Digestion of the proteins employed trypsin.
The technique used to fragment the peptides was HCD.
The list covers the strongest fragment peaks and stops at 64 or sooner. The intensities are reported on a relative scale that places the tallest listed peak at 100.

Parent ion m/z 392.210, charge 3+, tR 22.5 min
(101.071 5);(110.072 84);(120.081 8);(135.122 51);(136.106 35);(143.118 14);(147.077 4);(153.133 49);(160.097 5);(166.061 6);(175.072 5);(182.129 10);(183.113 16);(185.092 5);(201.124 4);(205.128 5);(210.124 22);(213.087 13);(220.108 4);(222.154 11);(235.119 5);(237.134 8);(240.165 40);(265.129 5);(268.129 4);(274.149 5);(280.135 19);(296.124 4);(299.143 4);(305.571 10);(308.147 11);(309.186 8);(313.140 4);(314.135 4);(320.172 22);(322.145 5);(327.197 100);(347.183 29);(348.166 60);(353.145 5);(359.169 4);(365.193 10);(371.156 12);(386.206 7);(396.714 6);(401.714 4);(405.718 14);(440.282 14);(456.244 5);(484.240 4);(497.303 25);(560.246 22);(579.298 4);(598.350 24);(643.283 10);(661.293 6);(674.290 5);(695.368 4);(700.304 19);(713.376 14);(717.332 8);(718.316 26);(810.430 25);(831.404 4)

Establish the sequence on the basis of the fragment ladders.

Precursor (3+) at m/z 392.210: neutral mass 1173.608 Da.

The y ions, taken from the C-terminus, build up from water plus a proton (19.018):
y1 153.133: +134.115 = K(+6.02)
y2 240.165: +87.032 = S
y3 327.197: +87.032 = S
y4 440.282: +113.085 = L/I
y5 497.303: +57.021 = G
y6 598.350: +101.047 = T
y7 713.376: +115.026 = D
y8 810.430: +97.054 = P
MH+ minus the last y ion: 364.19 = an unassigned stretch

What the steps support is <364.19>PDTGLSSK(+6.02); they leave the rest open. Any L could be I.

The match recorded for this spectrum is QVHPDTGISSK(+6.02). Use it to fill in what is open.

The gap of 364.19 is QVH, calculated 364.186.
The whole peptide comes to 1173.609 Da, against 1173.608 measured.

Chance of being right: 99%
Assignments:
  101.071 a1
  110.072 Imm-H
  135.122 y1-H2O
  136.106 y1-NH3
  147.077 SS-CO internal
  153.133 y1
  175.072 SS internal
  183.113 IS-H2O internal
  185.092 PD-CO internal
  201.124 IS internal
  210.124 b2-H2O
  213.087 PD internal
  222.154 y2-H2O
  235.119 HP internal
  237.134 VH internal
  240.165 y2
  280.135 b5-H2O 2+
  296.124 PDT-H2O internal
  309.186 y3-H2O
  314.135 PDT internal
  327.197 y3
  347.183 b3-H2O
  348.166 b3-NH3
  359.169 b7-H2O 2+
  365.193 b3
  371.156 PDTG internal
  386.206 parent-H2O 3+
  396.714 y8-H2O 2+
  405.718 y8 2+
  440.282 y4
  484.240 PDTGI internal
  497.303 y5
  560.246 b5-NH3
  598.350 y6
  661.293 b6-NH3
  695.368 y7-H2O
  713.376 y7
  717.332 b7-H2O
  718.316 b7-NH3
  810.430 y8
  831.404 b8-NH3